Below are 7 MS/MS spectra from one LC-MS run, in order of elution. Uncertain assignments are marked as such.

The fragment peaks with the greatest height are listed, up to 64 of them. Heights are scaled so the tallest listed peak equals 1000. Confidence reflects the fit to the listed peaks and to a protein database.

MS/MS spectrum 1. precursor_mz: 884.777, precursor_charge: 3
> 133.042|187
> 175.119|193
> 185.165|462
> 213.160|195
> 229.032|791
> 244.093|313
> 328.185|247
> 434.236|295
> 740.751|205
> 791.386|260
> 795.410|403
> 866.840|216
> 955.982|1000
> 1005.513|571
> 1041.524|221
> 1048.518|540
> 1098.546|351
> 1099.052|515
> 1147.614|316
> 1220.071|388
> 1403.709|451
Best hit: VLDQDAVSSFSVQQVEKELDTASR picked at isotope +1
Match probability: 99%
Other possibilities: none found
Backbone bonds with an ion: 12 of 23
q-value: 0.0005
Fragment ions:
> 133.042|187 "?"
> 175.119|193 "y(1)"
> 185.165|462 "a(2)"
> 213.160|195 "b(2)"
> 229.032|791 "?"
> 244.093|313 "DQ internal"
> 328.185|247 "b(3)"
> 434.236|295 "y(4)"
> 740.751|205 "?"
> 791.386|260 "y(7)"
> 795.410|403 "y(14)^2+"
> 866.840|216 "?"
> 955.982|1000 "y(17)^2+"
> 1005.513|571 "y(18)^2+"
> 1041.524|221 "?"
> 1048.518|540 "y(9)"
> 1098.546|351 "y(20)^2+"
> 1099.052|515 "y(20)^2+ M+1"
> 1147.614|316 "y(10)"
> 1220.071|388 "y(22)^2+"
> 1403.709|451 "y(12)"

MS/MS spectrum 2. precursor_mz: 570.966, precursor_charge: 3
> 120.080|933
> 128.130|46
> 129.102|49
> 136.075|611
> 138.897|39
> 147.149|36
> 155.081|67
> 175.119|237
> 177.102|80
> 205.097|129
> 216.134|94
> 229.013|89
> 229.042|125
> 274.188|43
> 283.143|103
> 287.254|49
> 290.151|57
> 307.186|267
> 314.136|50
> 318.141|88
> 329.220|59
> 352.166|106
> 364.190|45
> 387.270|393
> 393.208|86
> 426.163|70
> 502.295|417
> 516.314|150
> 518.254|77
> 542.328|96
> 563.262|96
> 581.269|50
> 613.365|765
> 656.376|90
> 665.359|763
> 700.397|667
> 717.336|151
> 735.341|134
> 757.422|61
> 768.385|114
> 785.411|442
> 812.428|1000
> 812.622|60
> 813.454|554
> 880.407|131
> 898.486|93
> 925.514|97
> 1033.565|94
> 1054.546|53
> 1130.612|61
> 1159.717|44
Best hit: FGFAGTPGYLSPEVLR
Match probability: 99%
Other possibilities: none found
Backbone bonds with an ion: 10 of 15
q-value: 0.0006
Cleavage: one end was not made by the enzyme
Fragment ions:
> 120.080|933 "imm F"
> 128.130|46 "?"
> 129.102|49 "?"
> 136.075|611 "imm Y"
> 138.897|39 "?"
> 147.149|36 "?"
> 155.081|67 "PG internal"
> 175.119|237 "y(1)"
> 177.102|80 "a(2)"
> 205.097|129 "b(2)"
> 216.134|94 "?"
> 229.013|89 "?"
> 229.042|125 "?"
> 274.188|43 "?"
> 283.143|103 "?"
> 287.254|49 "?"
> 290.151|57 "?"
> 307.186|267 "y(5)^2+"
> 314.136|50 "SPE internal"
> 318.141|88 "PGY internal"
> 329.220|59 "?"
> 352.166|106 "b(3)"
> 364.190|45 "?"
> 387.270|393 "y(3)"
> 393.208|86 "?"
> 426.163|70 "?"
> 502.295|417 "?"
> 516.314|150 "y(4)"
> 518.254|77 "?"
> 542.328|96 "?"
> 563.262|96 "b(6)-H2O"
> 581.269|50 "b(6)"
> 613.365|765 "y(5)"
> 656.376|90 "?"
> 665.359|763 "?"
> 700.397|667 "y(6)"
> 717.336|151 "b(8)-H2O"
> 735.341|134 "b(8)"
> 757.422|61 "?"
> 768.385|114 "?"
> 785.411|442 "?"
> 812.428|1000 "?"
> 812.622|60 "?"
> 813.454|554 "?"
> 880.407|131 "b(9)-H2O"
> 898.486|93 "?"
> 925.514|97 "?"
> 1033.565|94 "y(9)"
> 1054.546|53 "?"
> 1130.612|61 "y(10)"
> 1159.717|44 "?"

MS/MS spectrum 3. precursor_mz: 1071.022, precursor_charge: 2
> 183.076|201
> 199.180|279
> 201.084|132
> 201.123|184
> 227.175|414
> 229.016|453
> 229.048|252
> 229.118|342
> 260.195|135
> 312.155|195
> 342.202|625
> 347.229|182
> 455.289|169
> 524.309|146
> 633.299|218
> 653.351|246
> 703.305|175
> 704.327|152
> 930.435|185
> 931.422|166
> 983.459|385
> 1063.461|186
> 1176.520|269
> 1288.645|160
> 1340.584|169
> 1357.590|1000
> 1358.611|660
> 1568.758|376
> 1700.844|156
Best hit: DIILESIPTDNPEAHSNLY
Match probability: 90%
Other possibilities: none found
Backbone bonds with an ion: 7 of 18
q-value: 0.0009
Cleavage: one end was not made by the enzyme
Fragment ions:
> 183.076|201 "?"
> 199.180|279 "II-CO internal"
> 201.084|132 "?"
> 201.123|184 "a(2)"
> 227.175|414 "II internal"
> 229.016|453 "?"
> 229.048|252 "?"
> 229.118|342 "b(2)"
> 260.195|135 "?"
> 312.155|195 "?"
> 342.202|625 "b(3)"
> 347.229|182 "?"
> 455.289|169 "b(4)"
> 524.309|146 "?"
> 633.299|218 "y(5)"
> 653.351|246 "b(6)-H2O"
> 703.305|175 "?"
> 704.327|152 "y(6)"
> 930.435|185 "y(8)"
> 931.422|166 "?"
> 983.459|385 "?"
> 1063.461|186 "?"
> 1176.520|269 "?"
> 1288.645|160 "?"
> 1340.584|169 "y(12)-NH3"
> 1357.590|1000 "y(12)"
> 1358.611|660 "?"
> 1568.758|376 "?"
> 1700.844|156 "?"

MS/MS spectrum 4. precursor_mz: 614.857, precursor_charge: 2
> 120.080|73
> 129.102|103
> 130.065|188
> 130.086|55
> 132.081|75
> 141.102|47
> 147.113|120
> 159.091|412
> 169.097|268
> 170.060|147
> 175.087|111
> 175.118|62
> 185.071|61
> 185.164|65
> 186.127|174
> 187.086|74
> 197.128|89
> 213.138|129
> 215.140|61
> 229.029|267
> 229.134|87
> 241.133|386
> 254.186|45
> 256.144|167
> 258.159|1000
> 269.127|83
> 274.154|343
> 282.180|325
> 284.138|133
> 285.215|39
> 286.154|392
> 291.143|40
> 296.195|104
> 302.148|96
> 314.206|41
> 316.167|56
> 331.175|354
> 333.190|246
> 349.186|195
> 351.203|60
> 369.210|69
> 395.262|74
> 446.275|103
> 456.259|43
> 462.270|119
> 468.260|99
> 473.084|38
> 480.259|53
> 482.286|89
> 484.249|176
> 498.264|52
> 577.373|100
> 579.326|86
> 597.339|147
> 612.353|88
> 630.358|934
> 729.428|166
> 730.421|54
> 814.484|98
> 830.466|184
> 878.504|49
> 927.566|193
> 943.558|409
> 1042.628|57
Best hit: WVITVPAIW(ox)K
Match probability: 40%
Other possibilities: WVITVP(ox)AIWK (prob. 35%); something else (prob. 25%)
The fragments leave the site open.
Fragment ions, taking the likeliest candidate:
> 120.080|73 "?"
> 129.102|103 "y(1)-H2O"
> 130.065|188 "?"
> 130.086|55 "y(1)-NH3"
> 132.081|75 "?"
> 141.102|47 "?"
> 147.113|120 "y(1)"
> 159.091|412 "imm W"
> 169.097|268 "?"
> 170.060|147 "?"
> 175.087|111 "?"
> 175.118|62 "?"
> 185.071|61 "?"
> 185.164|65 "?"
> 186.127|174 "?"
> 187.086|74 "?"
> 197.128|89 "?"
> 213.138|129 "?"
> 215.140|61 "?"
> 229.029|267 "?"
> 229.134|87 "?"
> 241.133|386 "?"
> 254.186|45 "?"
> 256.144|167 "?"
> 258.159|1000 "a(2)"
> 269.127|83 "?"
> 274.154|343 "?"
> 282.180|325 "PAI internal"
> 284.138|133 "?"
> 285.215|39 "?"
> 286.154|392 "b(2)"
> 291.143|40 "?"
> 296.195|104 "VIT-H2O internal"
> 302.148|96 "?"
> 314.206|41 "VIT internal"
> 316.167|56 "?"
> 331.175|354 "y(2)-H2O"
> 333.190|246 "?"
> 349.186|195 "y(2)"
> 351.203|60 "?"
> 369.210|69 "TVPA internal"
> 395.262|74 "?"
> 446.275|103 "?"
> 456.259|43 "?"
> 462.270|119 "y(3)"
> 468.260|99 "?"
> 473.084|38 "?"
> 480.259|53 "?"
> 482.286|89 "?"
> 484.249|176 "?"
> 498.264|52 "?"
> 577.373|100 "?"
> 579.326|86 "?"
> 597.339|147 "?"
> 612.353|88 "?"
> 630.358|934 "y(5)"
> 729.428|166 "y(6)"
> 730.421|54 "?"
> 814.484|98 "?"
> 830.466|184 "y(7)"
> 878.504|49 "?"
> 927.566|193 "?"
> 943.558|409 "y(8)"
> 1042.628|57 "y(9)"

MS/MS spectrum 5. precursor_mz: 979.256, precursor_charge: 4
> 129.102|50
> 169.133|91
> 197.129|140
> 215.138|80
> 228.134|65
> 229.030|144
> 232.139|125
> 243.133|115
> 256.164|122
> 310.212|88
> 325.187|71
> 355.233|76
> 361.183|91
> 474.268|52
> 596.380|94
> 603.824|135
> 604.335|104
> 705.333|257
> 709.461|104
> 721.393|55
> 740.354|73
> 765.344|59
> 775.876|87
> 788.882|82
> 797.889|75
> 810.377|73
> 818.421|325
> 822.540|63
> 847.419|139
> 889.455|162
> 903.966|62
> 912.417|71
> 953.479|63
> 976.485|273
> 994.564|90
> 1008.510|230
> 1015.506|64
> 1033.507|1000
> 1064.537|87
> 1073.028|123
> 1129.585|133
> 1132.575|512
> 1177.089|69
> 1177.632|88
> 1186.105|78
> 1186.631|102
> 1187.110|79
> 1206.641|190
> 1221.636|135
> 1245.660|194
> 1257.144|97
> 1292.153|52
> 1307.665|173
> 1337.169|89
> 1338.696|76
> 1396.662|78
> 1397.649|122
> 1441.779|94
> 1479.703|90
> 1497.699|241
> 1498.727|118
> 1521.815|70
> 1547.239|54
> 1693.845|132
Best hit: VGVVQLLLSSNMC(cam)AALLEPRPGDATDPN(deam)GTSPLHLAAK
Match probability: 85%
Other possibilities: something else (prob. 15%)
Backbone bonds with an ion: 14 of 37
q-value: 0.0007
Fragment ions:
> 129.102|50 "a(2)"
> 169.133|91 "?"
> 197.129|140 "?"
> 215.138|80 "?"
> 228.134|65 "?"
> 229.030|144 "?"
> 232.139|125 "?"
> 243.133|115 "?"
> 256.164|122 "b(3)"
> 310.212|88 "?"
> 325.187|71 "?"
> 355.233|76 "b(4)"
> 361.183|91 "?"
> 474.268|52 "?"
> 596.380|94 "b(6)"
> 603.824|135 "y(12)^2+"
> 604.335|104 "?"
> 705.333|257 "?"
> 709.461|104 "b(7)"
> 721.393|55 "?"
> 740.354|73 "?"
> 765.344|59 "?"
> 775.876|87 "?"
> 788.882|82 "?"
> 797.889|75 "?"
> 810.377|73 "?"
> 818.421|325 "?"
> 822.540|63 "b(8)"
> 847.419|139 "?"
> 889.455|162 "?"
> 903.966|62 "?"
> 912.417|71 "?"
> 953.479|63 "?"
> 976.485|273 "?"
> 994.564|90 "y(10)"
> 1008.510|230 "y(20)^2+"
> 1015.506|64 "?"
> 1033.507|1000 "?"
> 1064.537|87 "?"
> 1073.028|123 "y(21)^2+"
> 1129.585|133 "y(22)^2+"
> 1132.575|512 "?"
> 1177.089|69 "y(23)-H2O^2+"
> 1177.632|88 "?"
> 1186.105|78 "y(23)^2+"
> 1186.631|102 "?"
> 1187.110|79 "?"
> 1206.641|190 "y(12)"
> 1221.636|135 "y(24)^2+"
> 1245.660|194 "?"
> 1257.144|97 "y(25)^2+"
> 1292.153|52 "?"
> 1307.665|173 "?"
> 1337.169|89 "y(26)^2+"
> 1338.696|76 "?"
> 1396.662|78 "?"
> 1397.649|122 "?"
> 1441.779|94 "?"
> 1479.703|90 "?"
> 1497.699|241 "?"
> 1498.727|118 "?"
> 1521.815|70 "?"
> 1547.239|54 "?"
> 1693.845|132 "?"

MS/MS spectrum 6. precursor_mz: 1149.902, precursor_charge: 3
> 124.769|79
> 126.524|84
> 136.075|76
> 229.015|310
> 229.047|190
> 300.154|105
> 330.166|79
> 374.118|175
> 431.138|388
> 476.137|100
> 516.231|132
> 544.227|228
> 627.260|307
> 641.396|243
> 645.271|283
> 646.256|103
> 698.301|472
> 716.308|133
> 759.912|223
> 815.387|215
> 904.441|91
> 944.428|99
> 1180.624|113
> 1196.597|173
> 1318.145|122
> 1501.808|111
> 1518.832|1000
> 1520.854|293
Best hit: C(pyrocam)VMGITAVEILNAC(cam)DEAVPAAVDSLSHPAVNLK
Match probability: 40%
Other possibilities: something else (prob. 60%)
Fragment ions:
> 124.769|79 "?"
> 126.524|84 "?"
> 136.075|76 "?"
> 229.015|310 "?"
> 229.047|190 "?"
> 300.154|105 "AVE internal"
> 330.166|79 "?"
> 374.118|175 "b(3)"
> 431.138|388 "b(4)"
> 476.137|100 "?"
> 516.231|132 "a(5)"
> 544.227|228 "b(5)"
> 627.260|307 "b(6)-H2O"
> 641.396|243 "y(6)"
> 645.271|283 "b(6)"
> 646.256|103 "?"
> 698.301|472 "b(7)-H2O"
> 716.308|133 "b(7)"
> 759.912|223 "y(15)^2+"
> 815.387|215 "b(8)"
> 904.441|91 "?"
> 944.428|99 "b(9)"
> 1180.624|113 "y(11)"
> 1196.597|173 "?"
> 1318.145|122 "?"
> 1501.808|111 "y(15)-NH3"
> 1518.832|1000 "y(15)"
> 1520.854|293 "?"

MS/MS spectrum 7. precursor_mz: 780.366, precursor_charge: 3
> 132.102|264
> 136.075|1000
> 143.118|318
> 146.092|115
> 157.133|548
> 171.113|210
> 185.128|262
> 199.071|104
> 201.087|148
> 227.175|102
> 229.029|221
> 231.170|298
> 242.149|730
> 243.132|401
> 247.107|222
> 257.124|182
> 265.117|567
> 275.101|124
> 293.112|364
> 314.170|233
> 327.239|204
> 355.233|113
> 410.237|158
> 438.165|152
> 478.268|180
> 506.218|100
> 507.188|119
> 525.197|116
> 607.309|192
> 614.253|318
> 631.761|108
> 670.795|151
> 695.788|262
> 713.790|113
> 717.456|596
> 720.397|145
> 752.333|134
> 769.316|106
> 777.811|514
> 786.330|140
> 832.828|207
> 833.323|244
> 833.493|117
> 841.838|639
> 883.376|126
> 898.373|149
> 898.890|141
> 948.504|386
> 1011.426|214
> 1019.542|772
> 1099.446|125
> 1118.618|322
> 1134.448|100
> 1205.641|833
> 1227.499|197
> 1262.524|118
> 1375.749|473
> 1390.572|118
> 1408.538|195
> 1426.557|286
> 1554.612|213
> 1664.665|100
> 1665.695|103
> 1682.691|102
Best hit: EYYSEADASHC(cam)IQQILEAVL
Match probability: 90%
Other possibilities: none found
Backbone bonds with an ion: 7 of 19
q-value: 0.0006
Cleavage: one end was not made by the enzyme
Fragment ions:
> 132.102|264 "y(1)"
> 136.075|1000 "imm Y"
> 143.118|318 "?"
> 146.092|115 "?"
> 157.133|548 "?"
> 171.113|210 "?"
> 185.128|262 "?"
> 199.071|104 "?"
> 201.087|148 "?"
> 227.175|102 "?"
> 229.029|221 "?"
> 231.170|298 "y(2)"
> 242.149|730 "?"
> 243.132|401 "?"
> 247.107|222 "?"
> 257.124|182 "?"
> 265.117|567 "a(2)"
> 275.101|124 "b(2)-H2O"
> 293.112|364 "b(2)"
> 314.170|233 "LEA internal"
> 327.239|204 "?"
> 355.233|113 "QIL internal"
> 410.237|158 "?"
> 438.165|152 "b(3)-H2O"
> 478.268|180 "?"
> 506.218|100 "?"
> 507.188|119 "?"
> 525.197|116 "b(4)-H2O"
> 607.309|192 "?"
> 614.253|318 "?"
> 631.761|108 "?"
> 670.795|151 "?"
> 695.788|262 "?"
> 713.790|113 "?"
> 717.456|596 "?"
> 720.397|145 "?"
> 752.333|134 "?"
> 769.316|106 "?"
> 777.811|514 "b(13)^2+"
> 786.330|140 "?"
> 832.828|207 "b(14)-H2O^2+"
> 833.323|244 "b(14)-NH3^2+"
> 833.493|117 "?"
> 841.838|639 "b(14)^2+"
> 883.376|126 "?"
> 898.373|149 "b(15)^2+"
> 898.890|141 "?"
> 948.504|386 "?"
> 1011.426|214 "?"
> 1019.542|772 "?"
> 1099.446|125 "?"
> 1118.618|322 "?"
> 1134.448|100 "?"
> 1205.641|833 "?"
> 1227.499|197 "?"
> 1262.524|118 "?"
> 1375.749|473 "?"
> 1390.572|118 "?"
> 1408.538|195 "b(12)-H2O"
> 1426.557|286 "b(12)"
> 1554.612|213 "b(13)"
> 1664.665|100 "b(14)-H2O"
> 1665.695|103 "?"
> 1682.691|102 "?"

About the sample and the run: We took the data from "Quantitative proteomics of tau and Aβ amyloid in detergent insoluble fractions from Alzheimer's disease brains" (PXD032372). In terms of species, the sample is from Homo sapiens. Conditions of this sample: material: frontal cortex; clinical group: Alzheimer's disease. Proteolysis: trypsin. For these measurements the instrument was Orbitrap Eclipse and fragmentation was done by HCD.